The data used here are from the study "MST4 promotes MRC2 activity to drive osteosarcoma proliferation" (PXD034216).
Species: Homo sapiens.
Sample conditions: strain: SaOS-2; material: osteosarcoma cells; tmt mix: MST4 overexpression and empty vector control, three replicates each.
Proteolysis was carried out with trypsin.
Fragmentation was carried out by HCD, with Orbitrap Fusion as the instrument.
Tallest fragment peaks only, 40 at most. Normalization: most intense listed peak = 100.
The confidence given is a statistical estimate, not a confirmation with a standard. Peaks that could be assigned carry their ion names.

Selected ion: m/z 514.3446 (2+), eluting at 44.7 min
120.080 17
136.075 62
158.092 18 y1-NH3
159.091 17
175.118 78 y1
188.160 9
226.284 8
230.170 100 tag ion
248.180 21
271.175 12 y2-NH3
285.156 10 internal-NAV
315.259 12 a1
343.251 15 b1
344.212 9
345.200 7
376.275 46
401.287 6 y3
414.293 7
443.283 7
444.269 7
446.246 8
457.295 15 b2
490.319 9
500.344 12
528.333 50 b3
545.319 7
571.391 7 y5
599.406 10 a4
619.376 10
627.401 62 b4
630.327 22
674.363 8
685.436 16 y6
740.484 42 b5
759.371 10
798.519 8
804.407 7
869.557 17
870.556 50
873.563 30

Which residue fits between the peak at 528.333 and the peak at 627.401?
Between the peaks lies a gap of 99.068, matching valine (V), for which the residue mass is 99.068.

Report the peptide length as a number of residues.
Peptide length = 7 residues.

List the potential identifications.
(tmt)-LNAVLIR (confident)

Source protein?
Rho guanine nucleotide exchange factor 11 (ARHGEF11, O15085), residues 1028 to 1034.

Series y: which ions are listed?
y1, y3, y5 and y6.

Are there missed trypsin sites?
None present.